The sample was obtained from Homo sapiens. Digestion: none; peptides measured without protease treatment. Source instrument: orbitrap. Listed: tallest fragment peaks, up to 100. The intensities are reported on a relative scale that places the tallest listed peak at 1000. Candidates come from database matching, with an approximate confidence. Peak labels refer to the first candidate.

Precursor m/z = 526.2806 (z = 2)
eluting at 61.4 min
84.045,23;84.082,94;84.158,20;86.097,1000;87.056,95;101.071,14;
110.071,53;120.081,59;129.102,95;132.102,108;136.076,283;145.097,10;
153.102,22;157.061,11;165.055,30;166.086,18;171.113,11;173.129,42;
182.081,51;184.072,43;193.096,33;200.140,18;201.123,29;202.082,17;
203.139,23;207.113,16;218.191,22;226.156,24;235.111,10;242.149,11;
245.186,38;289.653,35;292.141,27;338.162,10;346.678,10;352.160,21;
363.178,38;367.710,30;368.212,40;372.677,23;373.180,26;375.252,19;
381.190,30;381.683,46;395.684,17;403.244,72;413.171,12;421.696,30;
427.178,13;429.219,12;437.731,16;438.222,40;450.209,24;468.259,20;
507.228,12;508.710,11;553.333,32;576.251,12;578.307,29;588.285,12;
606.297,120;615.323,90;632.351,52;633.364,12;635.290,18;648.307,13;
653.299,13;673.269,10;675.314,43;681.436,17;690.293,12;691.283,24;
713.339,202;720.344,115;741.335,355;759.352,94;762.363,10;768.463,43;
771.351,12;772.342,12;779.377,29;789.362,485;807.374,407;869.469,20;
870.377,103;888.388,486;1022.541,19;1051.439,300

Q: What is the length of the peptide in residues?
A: Residue count: 11.

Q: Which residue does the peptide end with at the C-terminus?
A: It is leucine or isoleucine (L/I).

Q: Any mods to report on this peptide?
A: No, none.

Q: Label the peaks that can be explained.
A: 86.097 (Imm-L/I), 789.362 (b9-H2O), 807.374 (b9), 606.297 (b7), 720.344 (b8), 132.102 (y1), 87.056 (Imm-N), 110.071 (Imm-H), 184.072 (NS-H2O internal), 173.129 (SI-CO internal), 245.186 (y2), 363.178 (b4), 201.123 (SI internal), 578.307 (a7), 779.377 (a9), 292.141 (b3), 450.209 (b5), 352.160 (b8-NH3++), 202.082 (NS internal), 588.285 (b7-H2O), 507.228 (b6)

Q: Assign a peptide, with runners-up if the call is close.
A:
* GPHASGVNSIL 99%

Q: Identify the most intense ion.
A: The peak at m/z 86.097 is Imm-L/I: the immonium ion of leucine or isoleucine.